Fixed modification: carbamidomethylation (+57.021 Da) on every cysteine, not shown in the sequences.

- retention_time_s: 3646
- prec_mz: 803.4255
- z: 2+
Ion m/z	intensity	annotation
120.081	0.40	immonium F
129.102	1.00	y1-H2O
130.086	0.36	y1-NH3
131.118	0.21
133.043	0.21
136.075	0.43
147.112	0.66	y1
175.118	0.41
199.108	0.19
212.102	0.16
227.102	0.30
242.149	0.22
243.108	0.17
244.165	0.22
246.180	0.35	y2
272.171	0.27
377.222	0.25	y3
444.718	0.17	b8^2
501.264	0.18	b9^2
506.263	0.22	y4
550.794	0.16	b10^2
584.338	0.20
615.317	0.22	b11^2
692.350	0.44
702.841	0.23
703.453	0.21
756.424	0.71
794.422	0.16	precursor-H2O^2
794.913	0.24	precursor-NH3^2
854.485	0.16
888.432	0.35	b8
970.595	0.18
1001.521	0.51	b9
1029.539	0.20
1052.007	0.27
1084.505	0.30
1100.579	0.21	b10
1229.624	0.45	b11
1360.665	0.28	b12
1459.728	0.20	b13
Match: FRGGNENILVEMVK (90%)
Mods: none | Elemental formula: C70H116N20O21S | Calculated mass: 1604.8345 Da | Mass error: +1.2 ppm | Backbone bonds with an ion: 6 of 13 | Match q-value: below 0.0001 | Protein match: Trifunctional enzyme subunit alpha, mitochondrial (A0A7M7GF85) | Protein positions: 613-626 | Neutral mass: 1604.836 Da | Order not shown by the fragments: F1-I8

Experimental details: Sample from Nasonia vitripennis. Cleavage enzyme: trypsin. Source instrument: Q Exactive HF.